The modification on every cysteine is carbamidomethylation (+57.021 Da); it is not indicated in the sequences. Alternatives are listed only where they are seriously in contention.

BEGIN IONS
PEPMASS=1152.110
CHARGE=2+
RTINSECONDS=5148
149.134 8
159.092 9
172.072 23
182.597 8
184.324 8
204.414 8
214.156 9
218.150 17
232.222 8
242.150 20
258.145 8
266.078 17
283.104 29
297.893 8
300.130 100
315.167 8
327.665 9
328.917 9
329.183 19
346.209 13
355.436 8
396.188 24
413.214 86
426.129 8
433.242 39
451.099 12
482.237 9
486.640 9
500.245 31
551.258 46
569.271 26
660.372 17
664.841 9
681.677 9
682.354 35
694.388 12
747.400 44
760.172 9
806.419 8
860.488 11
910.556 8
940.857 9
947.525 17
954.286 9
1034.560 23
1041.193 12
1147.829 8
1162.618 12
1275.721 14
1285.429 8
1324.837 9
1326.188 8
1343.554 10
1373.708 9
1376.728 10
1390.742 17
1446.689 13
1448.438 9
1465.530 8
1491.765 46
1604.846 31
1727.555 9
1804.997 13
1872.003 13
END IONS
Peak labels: y(2) +AK 218.150, y(3) +Q 346.209, y(4) +S 433.242, y(6) +NL 660.372, y(7) +S 747.400, y(8) +I 860.488, y(9) +S 947.525, y(10) +S 1034.560, y(11) +Q 1162.618, y(12) +L 1275.721, y(13) +D 1390.742, y(14) +T 1491.765, y(15) +I 1604.846, y(17) +SL 1804.997, y(3)-NH3 329.183, y(13)-NH3 1373.708, b(4)-NH3 482.237, b(5)-NH3 569.271, b(6)-NH3 682.354, int. ISN 315.167
Suggested sequence: [Acetyl]-QQLSSLITDLQSSISNLSQAK
Reliability: 0.99
PTMs: acetylation on the N-terminus; Theoretical neutral mass: 2302.2016 Da; Cleavages seen: 14 of 20; Protein: Nuclear mitotic apparatus protein 1 (NUMA1, Q14980); Location: 462-482; Residues whose order the peaks leave open: Q1-S4, S5-L6, N16-L17, A20-K21

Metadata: The sample was prepared from Homo sapiens. Sample conditions: clinical group: histologically normal; time: adult; material: monocytes; extract: basic reversed-phase peptide fractionation; method: basic reversed-phase fractionation, LTQ Orbitrap Elite; fraction: 05. The sample was digested using trypsin. Fragmented using HCD.